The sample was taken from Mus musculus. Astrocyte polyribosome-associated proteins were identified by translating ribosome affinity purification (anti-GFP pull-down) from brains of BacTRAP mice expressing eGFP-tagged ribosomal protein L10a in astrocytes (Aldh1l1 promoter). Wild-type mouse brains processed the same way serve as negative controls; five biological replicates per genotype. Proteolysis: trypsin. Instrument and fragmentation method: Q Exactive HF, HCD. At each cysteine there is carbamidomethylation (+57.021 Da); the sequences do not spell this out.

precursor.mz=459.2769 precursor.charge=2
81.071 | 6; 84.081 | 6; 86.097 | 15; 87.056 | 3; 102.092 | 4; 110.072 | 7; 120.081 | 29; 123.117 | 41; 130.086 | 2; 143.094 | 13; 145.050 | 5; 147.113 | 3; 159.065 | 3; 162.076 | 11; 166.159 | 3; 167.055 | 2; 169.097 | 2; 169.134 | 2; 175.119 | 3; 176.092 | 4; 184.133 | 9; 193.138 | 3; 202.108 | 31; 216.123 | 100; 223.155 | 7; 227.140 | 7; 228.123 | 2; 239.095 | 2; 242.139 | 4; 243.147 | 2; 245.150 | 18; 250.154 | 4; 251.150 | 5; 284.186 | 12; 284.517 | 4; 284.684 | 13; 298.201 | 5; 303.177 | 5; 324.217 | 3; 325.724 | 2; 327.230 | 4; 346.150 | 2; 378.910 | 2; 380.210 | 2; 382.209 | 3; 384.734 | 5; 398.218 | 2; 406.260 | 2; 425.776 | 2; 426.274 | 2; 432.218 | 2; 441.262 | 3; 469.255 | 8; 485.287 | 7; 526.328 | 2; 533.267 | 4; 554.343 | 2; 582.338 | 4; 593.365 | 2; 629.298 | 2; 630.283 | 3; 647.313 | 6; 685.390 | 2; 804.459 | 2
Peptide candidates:
1. (+26)-IGQGYLIK	very low
Fragment ions:
| m/z | ion |
|---|---|
| 147.11 | y1+ |
| 593.37 | y5+ |
| 382.21 | b4+ |
| 130.09 | y1-NH3+ |
| 169.13 | a2+ |
| 84.08 | K-NH3 immonium |
| 86.10 | L/I immonium |